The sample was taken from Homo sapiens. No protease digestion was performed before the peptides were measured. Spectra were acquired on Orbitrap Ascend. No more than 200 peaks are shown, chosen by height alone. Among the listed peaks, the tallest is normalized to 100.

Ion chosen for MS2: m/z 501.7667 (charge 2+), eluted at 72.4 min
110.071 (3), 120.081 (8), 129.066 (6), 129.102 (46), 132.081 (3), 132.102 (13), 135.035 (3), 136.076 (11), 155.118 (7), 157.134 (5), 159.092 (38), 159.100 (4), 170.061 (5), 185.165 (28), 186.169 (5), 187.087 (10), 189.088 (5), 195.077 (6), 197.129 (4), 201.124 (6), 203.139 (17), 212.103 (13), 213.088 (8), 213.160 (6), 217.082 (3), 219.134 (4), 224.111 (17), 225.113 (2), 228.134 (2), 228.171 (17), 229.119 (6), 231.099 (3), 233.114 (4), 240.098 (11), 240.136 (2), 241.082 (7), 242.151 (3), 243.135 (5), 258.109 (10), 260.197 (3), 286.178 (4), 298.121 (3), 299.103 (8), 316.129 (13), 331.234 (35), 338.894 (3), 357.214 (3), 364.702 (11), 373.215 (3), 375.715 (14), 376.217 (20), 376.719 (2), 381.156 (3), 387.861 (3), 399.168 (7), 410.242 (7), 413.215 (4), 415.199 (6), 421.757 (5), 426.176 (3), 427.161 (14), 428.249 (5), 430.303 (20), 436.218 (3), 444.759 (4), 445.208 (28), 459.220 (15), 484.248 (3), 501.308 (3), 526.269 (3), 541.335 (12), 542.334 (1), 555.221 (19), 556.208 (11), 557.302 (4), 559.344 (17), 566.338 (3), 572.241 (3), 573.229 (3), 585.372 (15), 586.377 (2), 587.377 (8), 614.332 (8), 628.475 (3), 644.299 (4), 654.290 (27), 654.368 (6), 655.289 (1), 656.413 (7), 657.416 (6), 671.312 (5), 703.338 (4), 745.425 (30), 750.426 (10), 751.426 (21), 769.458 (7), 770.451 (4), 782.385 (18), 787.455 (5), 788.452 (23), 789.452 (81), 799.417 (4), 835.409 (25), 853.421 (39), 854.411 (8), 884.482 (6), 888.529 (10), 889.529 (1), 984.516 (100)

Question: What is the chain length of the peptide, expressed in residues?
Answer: 8 residues.

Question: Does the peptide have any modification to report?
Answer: No, there is none to report.

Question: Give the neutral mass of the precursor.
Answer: 1001.519 Da, obtained as 2 × (m/z − 1.00728).

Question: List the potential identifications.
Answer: QEWEVKAL (99%)

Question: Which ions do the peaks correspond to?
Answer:
ion	m/z
y1	132.10
immonium W	159.09
y2	203.14
b2-H2O	240.10
b2-NH3	241.08
b2	258.11
y3	331.23
int(EVK)	357.21
y6-NH3²⁺	364.70
y6²⁺	373.22
int(WEV)	415.20
b3-H2O	426.18
b3-NH3	427.16
int(EVKA)	428.25
y4	430.30
b7²⁺	436.22
y5-H2O	541.34
y5-H2O M+1	542.33
b4-H2O	555.22
b4-NH3	556.21
y5	559.34
b4	573.23
b5-H2O	654.29
b5-H2O M+1	655.29
y6	745.43
b6-H2O	782.39
b7-H2O	853.42
b7-NH3	854.41

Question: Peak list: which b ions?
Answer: b2, b4 and b7.

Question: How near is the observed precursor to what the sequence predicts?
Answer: We calculate m/z 501.7664, so the error is +0.6 ppm.

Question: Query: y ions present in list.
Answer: y1, y2, y3, y4, y5 and y6.

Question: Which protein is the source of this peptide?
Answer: WD repeat-containing protein 46 (WDR46, O15213), residues 498 to 505.